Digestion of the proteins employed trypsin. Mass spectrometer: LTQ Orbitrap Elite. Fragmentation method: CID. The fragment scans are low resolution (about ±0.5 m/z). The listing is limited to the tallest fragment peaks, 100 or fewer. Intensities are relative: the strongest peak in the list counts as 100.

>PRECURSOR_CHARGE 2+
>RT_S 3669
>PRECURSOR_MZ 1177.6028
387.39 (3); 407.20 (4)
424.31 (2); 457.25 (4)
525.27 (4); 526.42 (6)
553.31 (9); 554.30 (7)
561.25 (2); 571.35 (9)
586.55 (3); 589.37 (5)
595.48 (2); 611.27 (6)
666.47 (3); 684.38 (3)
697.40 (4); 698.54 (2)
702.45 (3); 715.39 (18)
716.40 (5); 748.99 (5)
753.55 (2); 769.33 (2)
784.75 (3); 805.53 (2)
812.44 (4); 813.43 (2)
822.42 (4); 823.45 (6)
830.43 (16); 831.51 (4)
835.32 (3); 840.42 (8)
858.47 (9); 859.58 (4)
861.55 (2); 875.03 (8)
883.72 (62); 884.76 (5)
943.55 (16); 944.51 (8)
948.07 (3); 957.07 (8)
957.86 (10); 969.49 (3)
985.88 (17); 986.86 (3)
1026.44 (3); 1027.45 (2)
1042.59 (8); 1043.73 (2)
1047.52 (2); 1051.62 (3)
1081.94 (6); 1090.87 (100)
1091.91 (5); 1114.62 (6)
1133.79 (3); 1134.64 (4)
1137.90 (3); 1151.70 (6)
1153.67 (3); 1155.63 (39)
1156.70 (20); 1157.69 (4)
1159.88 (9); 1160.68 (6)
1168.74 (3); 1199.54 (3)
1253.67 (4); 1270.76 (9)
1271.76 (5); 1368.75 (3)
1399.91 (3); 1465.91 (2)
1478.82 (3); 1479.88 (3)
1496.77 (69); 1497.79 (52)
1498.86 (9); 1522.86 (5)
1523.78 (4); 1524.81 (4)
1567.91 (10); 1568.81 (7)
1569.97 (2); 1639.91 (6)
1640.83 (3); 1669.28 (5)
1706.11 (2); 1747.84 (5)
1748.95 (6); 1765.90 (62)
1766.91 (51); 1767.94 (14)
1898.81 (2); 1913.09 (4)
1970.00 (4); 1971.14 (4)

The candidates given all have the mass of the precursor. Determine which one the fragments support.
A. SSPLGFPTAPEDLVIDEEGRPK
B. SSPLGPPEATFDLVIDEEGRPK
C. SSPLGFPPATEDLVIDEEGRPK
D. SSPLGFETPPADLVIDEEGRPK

A fits best.

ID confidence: 99%
Fragment annotation: b5-H2O at 424.31, y4 at 457.25, a6 at 561.25, b6-H2O at 571.35, b6 at 589.37, y6-H2O at 697.40, y6 at 715.39, y6 iso1 at 716.40, y13++ at 748.99, b8-H2O at 769.33, y7-H2O at 812.44, y7 at 830.43, y7 iso1 at 831.51, b9-H2O at 840.42, b9 at 858.47, b9 iso1 at 859.58, y16++ at 883.72, y8 at 943.55, y8 iso1 at 944.51, y17++ at 957.07, y18++ at 985.88, y9 at 1042.59, y9 iso1 at 1043.73, y20++ at 1090.87, y10 at 1155.63, y10 iso1 at 1156.70, prec-H2O++ at 1168.74, b12 at 1199.54, y11-NH3 at 1253.67, y11 at 1270.76, y11 iso1 at 1271.76, y13-H2O at 1478.82, y13-H2O iso1 at 1479.88, y13 at 1496.77, y13 iso1 at 1497.79, b15 at 1524.81, y14 at 1567.91, y14 iso1 at 1568.81, b16 at 1639.91, b16 iso1 at 1640.83, y16-H2O at 1747.84, y16 at 1765.90, y16 iso1 at 1766.91, y17 at 1913.09, y18 at 1970.00, y18 iso1 at 1971.14